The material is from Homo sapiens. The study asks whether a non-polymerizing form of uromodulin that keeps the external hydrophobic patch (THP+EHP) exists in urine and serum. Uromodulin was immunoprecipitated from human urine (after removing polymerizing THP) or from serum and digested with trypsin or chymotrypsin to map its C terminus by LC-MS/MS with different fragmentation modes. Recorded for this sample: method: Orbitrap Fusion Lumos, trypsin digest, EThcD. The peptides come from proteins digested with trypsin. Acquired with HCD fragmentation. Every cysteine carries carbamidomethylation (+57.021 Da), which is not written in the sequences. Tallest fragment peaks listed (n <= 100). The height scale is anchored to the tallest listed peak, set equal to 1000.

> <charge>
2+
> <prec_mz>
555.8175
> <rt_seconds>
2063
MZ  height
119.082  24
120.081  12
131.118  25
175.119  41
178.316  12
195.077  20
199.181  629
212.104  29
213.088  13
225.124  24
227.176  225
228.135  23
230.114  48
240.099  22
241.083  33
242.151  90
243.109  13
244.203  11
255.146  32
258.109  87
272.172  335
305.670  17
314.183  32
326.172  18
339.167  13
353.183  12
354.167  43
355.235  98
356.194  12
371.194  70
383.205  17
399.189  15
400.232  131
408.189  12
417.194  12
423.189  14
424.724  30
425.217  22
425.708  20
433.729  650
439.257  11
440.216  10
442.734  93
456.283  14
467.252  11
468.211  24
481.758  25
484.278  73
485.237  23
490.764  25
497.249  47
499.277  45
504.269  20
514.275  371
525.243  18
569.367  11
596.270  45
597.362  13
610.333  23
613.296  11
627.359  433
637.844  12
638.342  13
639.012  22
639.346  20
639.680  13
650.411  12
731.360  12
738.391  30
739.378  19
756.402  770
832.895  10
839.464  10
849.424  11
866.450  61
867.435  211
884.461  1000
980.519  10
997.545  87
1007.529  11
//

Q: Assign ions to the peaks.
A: 175.119 = y1 +R, 272.172 = y2 +P, 400.232 = y3 +Q, 514.275 = y4 +N, 627.359 = y5 +L, 314.183 = y5++, 756.402 = y6 +E, 884.461 = y7 +Q, 442.734 = y7++, 997.545 = y8 +L, 499.277 = y8++, 227.176 = b2 +LL, 355.235 = b3 +Q, 484.278 = b4 +E, 597.362 = b5 +L, 839.464 = b7 +NQ, 255.146 = y2-NH3, 383.205 = y3-NH3, 497.249 = y4-NH3, 610.333 = y5-NH3, 305.670 = y5-NH3++, 738.391 = y6-H2O, 739.378 = y6-NH3, 866.450 = y7-H2O, 867.435 = y7-NH3, 433.729 = y7-H2O++, 980.519 = y8-NH3, 490.764 = y8-NH3++, 467.252 = b4-NH3, 199.181 = a2, 456.283 = a4, 569.367 = a5, 228.135 = internal-LN, 230.114 = internal-QE-CO, 240.099 = internal-QE-H2O, 242.151 = internal-LQ, 243.109 = internal-NQ, 258.109 = internal-QE, 353.183 = internal-LQE-H2O, 356.194 = internal-LNQ, 371.194 = internal-LQE, 485.237 = internal-QELN

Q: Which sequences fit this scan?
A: LLQELNQPR
Estimated confidence: 99%
Alternatives: none

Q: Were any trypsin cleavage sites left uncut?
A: The peptide contains none.

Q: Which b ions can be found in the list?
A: b2, b3, b4, b5 and b7.

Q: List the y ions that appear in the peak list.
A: y1, y2, y3, y4, y5, y6, y7 and y8.